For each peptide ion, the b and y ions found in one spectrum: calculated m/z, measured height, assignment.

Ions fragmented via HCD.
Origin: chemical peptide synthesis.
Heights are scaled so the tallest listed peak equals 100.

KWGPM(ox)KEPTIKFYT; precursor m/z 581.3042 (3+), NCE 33
120.066,100 y1
283.129,47 y2
315.182,32 b2
372.203,21 b3
435.242,100 y7++
437.218,90 b7++
469.256,11 b4
536.268,11 b9++
558.292,42 y4
592.810,11 b10++
616.291,26 b5
656.858,11 b11++
671.376,16 y5
714.366,16 y12++
730.392,16 b12++
744.386,21 b6
772.424,11 y6
807.405,11 y13++
811.924,5 b13++
869.477,53 y7
873.429,11 b7

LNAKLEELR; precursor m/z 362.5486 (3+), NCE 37
175.119,55 y1
228.134,3 b2
288.203,71 y2
394.237,6 y6++
417.246,28 y3
427.266,3 b4
546.288,55 y4
659.372,100 y5
787.467,22 y6
858.504,4 y7

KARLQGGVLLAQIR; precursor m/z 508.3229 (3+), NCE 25
175.119,7 y1
288.203,7 y2
299.195,3 b5++
300.695,14 y5++
327.706,1 b6++
356.217,7 b7++
357.237,19 y6++
405.751,61 b8++
416.262,19 y3
462.293,85 b9++
487.299,100 y4
518.835,48 b10++
554.353,10 b11++
597.383,4 b5
600.383,87 y5
618.383,5 b12++
654.405,2 b6
662.415,4 y12++
674.925,2 b13++
697.933,21 y13++
711.426,5 b7
713.467,43 y6
810.494,24 b8
812.535,3 y7
923.578,11 b9
926.578,3 y9

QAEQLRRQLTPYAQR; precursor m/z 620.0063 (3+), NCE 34
175.119,62 y1
200.103,14 b2
303.178,3 y2
317.669,24 y5++
329.146,8 b3
374.215,11 y3
441.749,16 b7++
488.764,8 y8++
505.778,8 b8++
537.278,14 y4
562.320,5 b9++
566.815,14 y9++
612.844,14 b10++
634.331,100 y5
726.389,5 b6
735.378,22 y6
742.902,19 b12++
765.437,3 y12++
778.421,19 b13++
829.958,5 y13++
842.450,24 b14++
848.462,16 y7
865.476,5 y14++
976.521,16 y8

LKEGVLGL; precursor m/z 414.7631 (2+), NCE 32
132.102,96 y1
189.123,100 y2
242.186,15 b2
302.207,12 y3
371.229,17 b3
428.250,12 b4
527.319,36 b5
587.340,1 y6
640.403,10 b6
697.424,11 b7
715.435,32 y7

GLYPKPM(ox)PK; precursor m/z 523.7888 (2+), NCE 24
171.113,8 b2
244.166,8 y2
334.176,22 b3
357.204,38 y6++
402.210,1 b7++
431.229,1 b4
438.736,61 y7++
488.254,12 y4
616.349,4 y5
713.401,100 y6
803.412,6 b7
876.465,12 y7

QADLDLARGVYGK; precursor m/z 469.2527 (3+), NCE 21
147.113,1 y1
200.103,4 b2
204.134,2 y2
340.198,7 y6++
367.198,3 y3
375.716,18 y7++
432.259,40 y8++
489.772,100 y9++
523.287,3 y5
546.314,33 y10++
603.828,59 y11++
630.323,4 b12++
639.346,14 y12++

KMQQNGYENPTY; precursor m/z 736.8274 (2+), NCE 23
182.081,4 y1
260.143,2 b2
283.129,5 y2
380.182,69 y3
388.201,3 b3
490.219,2 b8++
494.225,13 y4
516.260,4 b4
547.240,9 b9++
595.767,6 b10++
630.303,5 b5
646.290,26 b11++
687.324,2 b6
843.352,3 y7
850.388,10 b7
957.395,2 y8
979.430,25 b8
1093.473,100 b9
1291.574,3 b11

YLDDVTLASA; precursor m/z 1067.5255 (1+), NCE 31
177.087,7 y2
248.124,8 y3
277.155,56 b2
392.182,38 b3
507.209,100 b4
606.277,19 b5
707.325,20 b6
820.409,7 b7
891.446,4 b8

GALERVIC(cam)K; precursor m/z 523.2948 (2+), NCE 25
129.066,8 b2
147.113,38 y1
242.150,9 b3
307.143,88 y2
313.685,1 b6++
338.202,3 y5++
370.227,4 b7++
371.193,5 b4
402.723,4 y6++
420.228,12 y3
450.242,12 b8++
459.266,45 y7++
494.784,10 y8++
519.296,6 y4
527.294,8 b5
626.362,19 b6
675.397,14 y5
739.446,100 b7
804.440,18 y6
899.477,42 b8

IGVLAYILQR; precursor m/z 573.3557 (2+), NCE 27
171.113,14 b2
175.119,5 y1
270.181,54 b3
303.178,10 y2
383.265,10 b4
416.262,20 y3
438.769,4 y7++
454.302,12 b5
488.303,3 y8++
529.346,29 y4
617.366,9 b6
692.409,88 y5
730.450,3 b7
763.446,100 y6
876.530,69 y7
975.599,7 y8
1032.620,27 y9

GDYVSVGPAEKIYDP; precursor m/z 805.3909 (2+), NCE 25
116.071,74 y1
231.098,81 y2
336.119,64 b3
394.161,11 y3
435.187,25 b4
522.219,24 b5
621.288,14 b6
635.340,10 y5
678.309,10 b7
747.859,36 b14++
776.880,32 y14++
932.472,50 y8
989.494,100 y9
1088.562,20 y10
1175.594,52 y11
1216.621,28 b12
1379.684,42 b13
1494.711,34 b14

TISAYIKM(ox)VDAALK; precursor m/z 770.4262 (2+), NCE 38
147.113,87 y1
215.139,100 b2
260.197,42 y2
302.171,41 b3
331.234,18 y3
373.208,25 b4
402.271,43 y4
517.298,17 y5
536.271,18 b5
616.366,22 y6
663.360,10 y12++
763.402,22 y7
891.497,22 y8
924.486,17 b8
1209.618,12 b11
1325.713,9 y12

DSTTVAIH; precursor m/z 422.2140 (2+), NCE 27
156.077,100 y1
203.066,26 b2
220.137,2 y4++
269.161,26 y2
270.661,11 y5++
321.184,5 y6++
340.198,50 y3
439.266,62 y4
540.314,75 y5
641.362,36 y6
728.394,1 y7